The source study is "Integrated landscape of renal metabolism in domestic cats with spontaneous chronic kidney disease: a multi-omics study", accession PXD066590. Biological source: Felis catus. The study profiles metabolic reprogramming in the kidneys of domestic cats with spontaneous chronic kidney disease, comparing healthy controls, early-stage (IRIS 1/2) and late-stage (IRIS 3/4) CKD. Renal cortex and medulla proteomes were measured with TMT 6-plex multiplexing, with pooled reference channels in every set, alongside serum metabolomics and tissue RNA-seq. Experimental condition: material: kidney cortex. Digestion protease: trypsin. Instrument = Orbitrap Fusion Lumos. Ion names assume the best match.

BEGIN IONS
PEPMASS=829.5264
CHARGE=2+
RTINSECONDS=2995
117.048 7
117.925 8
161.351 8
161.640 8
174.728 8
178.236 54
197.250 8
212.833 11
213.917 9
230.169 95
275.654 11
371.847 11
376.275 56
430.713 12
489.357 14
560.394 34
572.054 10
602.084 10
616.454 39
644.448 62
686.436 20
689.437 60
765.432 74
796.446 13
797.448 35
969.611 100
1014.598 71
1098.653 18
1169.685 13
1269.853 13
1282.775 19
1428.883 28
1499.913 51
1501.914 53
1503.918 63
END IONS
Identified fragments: 376.275 = y1 +K(tmt); 489.357 = y2 +L; 560.394 = y3 +A; 689.437 = y4 +E; 1014.598 = y7 +PLD; 686.436 = y8++ +K(tmt); 644.448 = b2 +(tmt)-GK(tmt); 969.611 = b5 +PLD; 1098.653 = b6 +E; 1169.685 = b7 +A; 1282.775 = b8 +L; 616.454 = a2; 230.169 = intact tag
Possible sequences:
1. (tmt)-GK(tmt)PLDEALK(tmt) - firm, 99%
Mods: a TMT 6/10/11-plex tag on the N-terminus, a TMT 6/10/11-plex tag on K2 and a TMT 6/10/11-plex tag on K9; Precursor error: -0.0 ppm; Intensity explained: 54%; Bonds covered: 6 of 8; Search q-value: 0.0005; Residues the ladder does not order: P3-D5